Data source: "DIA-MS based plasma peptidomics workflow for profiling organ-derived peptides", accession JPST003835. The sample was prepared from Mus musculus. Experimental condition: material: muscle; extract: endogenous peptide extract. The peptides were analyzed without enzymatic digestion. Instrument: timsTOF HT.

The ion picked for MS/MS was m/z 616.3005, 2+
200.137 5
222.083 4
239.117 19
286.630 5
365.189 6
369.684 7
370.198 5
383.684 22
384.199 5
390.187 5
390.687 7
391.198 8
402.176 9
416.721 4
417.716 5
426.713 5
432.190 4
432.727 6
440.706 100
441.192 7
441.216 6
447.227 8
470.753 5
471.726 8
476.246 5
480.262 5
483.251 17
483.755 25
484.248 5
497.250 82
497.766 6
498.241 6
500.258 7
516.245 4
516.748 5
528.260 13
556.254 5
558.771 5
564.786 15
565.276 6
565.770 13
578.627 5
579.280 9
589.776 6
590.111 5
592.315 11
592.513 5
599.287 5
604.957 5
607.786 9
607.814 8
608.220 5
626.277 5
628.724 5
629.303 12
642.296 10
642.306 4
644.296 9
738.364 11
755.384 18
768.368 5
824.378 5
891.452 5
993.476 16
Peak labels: 365.189 (int. NLH), 383.684 (b6^2), 391.198 (int. YNL), 402.176 (b3), 432.190 (b7-NH3^2), 440.706 (b7^2), 497.250 (b8^2), 565.770 (y9^2), 607.786 (precursor-NH3^2), 629.303 (b5), 993.476 (b8)
Proposed peptide: THYNLHNLYG (prob. 99%)
PTMs: none; Bond coverage: 6 of 9; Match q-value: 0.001; Source protein: Lysosomal alpha-glucosidase (Gaa, P70699); Neutral mass: 1230.586 Da; Order not fixed by the main ion series: H2-Y3, N4-L5, Y9-G10